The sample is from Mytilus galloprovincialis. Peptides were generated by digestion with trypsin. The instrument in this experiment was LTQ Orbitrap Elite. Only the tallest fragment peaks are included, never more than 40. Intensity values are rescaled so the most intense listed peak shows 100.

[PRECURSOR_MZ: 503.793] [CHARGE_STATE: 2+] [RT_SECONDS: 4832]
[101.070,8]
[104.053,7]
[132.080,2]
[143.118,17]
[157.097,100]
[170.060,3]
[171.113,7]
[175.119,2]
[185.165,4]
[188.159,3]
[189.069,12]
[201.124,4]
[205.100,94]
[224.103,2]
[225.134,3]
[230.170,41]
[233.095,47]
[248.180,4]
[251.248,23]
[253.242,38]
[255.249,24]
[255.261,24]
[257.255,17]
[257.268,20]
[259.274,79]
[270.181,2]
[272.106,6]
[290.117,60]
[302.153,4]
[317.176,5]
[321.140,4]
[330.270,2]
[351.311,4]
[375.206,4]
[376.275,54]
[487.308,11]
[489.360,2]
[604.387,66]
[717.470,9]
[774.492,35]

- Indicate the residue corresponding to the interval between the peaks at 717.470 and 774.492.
  A gap of 57.022 fits glycine (G), residue mass 57.021.

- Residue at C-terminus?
  Residue: lysine (K).

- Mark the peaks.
  376.275: y1+ +K[+229.1629] | 604.387: y3+ +VE | 717.470: y4+ +L | 774.492: y5+ +G | 233.095: b2+ +TM | 290.117: b3+ +G | 487.308: y2-H2O+ | 272.106: b3-H2O+ | 205.100: a2+ | 143.118: int. GL-CO | 171.113: int. GL | 189.069: int. MG | 270.181: int. GLV | 302.153: int. MGL | 104.053: imm M | 230.170: whole tag

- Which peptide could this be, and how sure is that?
  TMGLVEK[+229.1629] [good, 95%]